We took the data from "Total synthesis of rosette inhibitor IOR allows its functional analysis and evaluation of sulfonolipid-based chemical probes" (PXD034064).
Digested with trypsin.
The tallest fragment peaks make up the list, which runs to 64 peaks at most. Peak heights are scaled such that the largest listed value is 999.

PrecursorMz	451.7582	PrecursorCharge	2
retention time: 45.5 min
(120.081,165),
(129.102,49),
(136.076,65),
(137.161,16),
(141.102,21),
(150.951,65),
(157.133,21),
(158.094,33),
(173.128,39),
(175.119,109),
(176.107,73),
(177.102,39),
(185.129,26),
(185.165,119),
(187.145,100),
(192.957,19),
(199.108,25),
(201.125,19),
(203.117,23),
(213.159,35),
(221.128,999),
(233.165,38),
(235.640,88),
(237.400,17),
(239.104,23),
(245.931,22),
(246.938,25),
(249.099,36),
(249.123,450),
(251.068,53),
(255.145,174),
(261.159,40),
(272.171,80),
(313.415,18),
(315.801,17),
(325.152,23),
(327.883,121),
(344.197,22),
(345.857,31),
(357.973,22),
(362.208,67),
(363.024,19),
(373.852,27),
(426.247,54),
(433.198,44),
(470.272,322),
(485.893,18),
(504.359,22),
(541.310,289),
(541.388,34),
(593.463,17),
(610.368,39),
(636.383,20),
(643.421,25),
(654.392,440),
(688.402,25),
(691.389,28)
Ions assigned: 175.119 = y(1), 272.171 = y(2), 470.272 = y(4), 235.640 = y(4)++, 541.310 = y(5), 654.392 = y(6), 249.123 = b(2), 362.208 = b(3), 158.094 = y(1)-NH3, 255.145 = y(2)-NH3, 636.383 = y(6)-H2O, 344.197 = b(3)-H2O, 221.128 = a(2), 157.133 = LA-CO internal, 185.129 = LA internal, 199.108 = PT internal, 233.165 = FL-CO internal, 261.159 = FL internal, 120.081 = imm. F
Ranking:
* TFLAPTPR (prob. 0.98)
Mods: none
Elemental formula: C42H67N11O11
Mass error: -0.3 ppm
Share of listed intensity explained: 70%
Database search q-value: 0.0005
From protein: PCI domain-containing protein (PTSG_08410, F2UJL6)
Protein positions: 481-488
Protein's organism: Salpingoeca rosetta
Observed mass: 901.502 Da
Stretches of unproven order: T1-F2, P5-T6